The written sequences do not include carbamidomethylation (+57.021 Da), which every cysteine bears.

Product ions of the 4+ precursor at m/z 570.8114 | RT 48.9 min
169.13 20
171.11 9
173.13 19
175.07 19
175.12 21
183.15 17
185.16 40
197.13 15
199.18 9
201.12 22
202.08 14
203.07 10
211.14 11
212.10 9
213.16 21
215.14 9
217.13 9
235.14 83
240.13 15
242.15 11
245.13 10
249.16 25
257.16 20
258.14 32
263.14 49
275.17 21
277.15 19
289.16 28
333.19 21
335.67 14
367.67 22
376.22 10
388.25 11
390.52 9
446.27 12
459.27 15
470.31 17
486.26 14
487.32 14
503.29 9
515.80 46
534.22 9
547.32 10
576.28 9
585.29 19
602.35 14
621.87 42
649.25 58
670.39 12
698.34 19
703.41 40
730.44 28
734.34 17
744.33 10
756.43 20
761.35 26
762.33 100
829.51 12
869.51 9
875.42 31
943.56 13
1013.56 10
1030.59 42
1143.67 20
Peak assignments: 173.13: internal-IS-CO | 185.16: internal-VI-CO | 201.12: internal-IS | 202.08: internal-SN | 213.16: internal-VI | 235.14: internal-YV-CO | 242.15: internal-IQ | 249.16: internal-LY-CO | 257.16: y2-H2O | 258.14: y2-NH3 | 263.14: internal-YV | 275.17: y2 | 277.15: internal-LY | 376.22: internal-LYV | 388.25: y3 | 486.26: internal-KEDI | 487.32: y4 | 515.80: y9^2+ | 534.22: b4 | 602.35: y5 | 621.87: y11^2+ | 649.25: b5 | 698.34: b6-CH4SO | 703.41: y12^2+ | 730.44: y6 | 734.34: a6 | 744.33: b6-H2O | 762.33: b6 | 829.51: y7 | 875.42: b7 | 943.56: y8 | 1013.56: y9-NH3 | 1030.59: y9 | 1143.67: y10
Peptide: M[Oxidation]EKEDILYVISNVKDVIQK, 99%
Modifications: oxidation on M1; Molecular formula: C101H170N24O33S; Error: +3.6 ppm; Share of listed intensity explained: 68%; Backbone bonds with an ion: 14 of 18; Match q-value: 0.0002; Source protein: UDP-4-keto-6-deoxy-N-acetylglucosamine 4-aminotransferase (Cthe_2221, A3DHJ4); Position in protein: 368-386; Protein's organism: Acetivibrio thermocellus; Residues whose order the peaks leave open: M1-E4, Q18-K19

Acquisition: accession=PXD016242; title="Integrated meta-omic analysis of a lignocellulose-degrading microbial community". Sample details: organism: SEM1b microbial consortium (Ruminiclostridium thermocellum, Coprothermobacter proteolyticus, Methanothermobacter thermautotrophicus and others); material: cells from culture; medium: spruce cellulose medium; time: 23 h. Proteolytic enzyme: trypsin. Instrument = Q Exactive; fragmentation = HCD.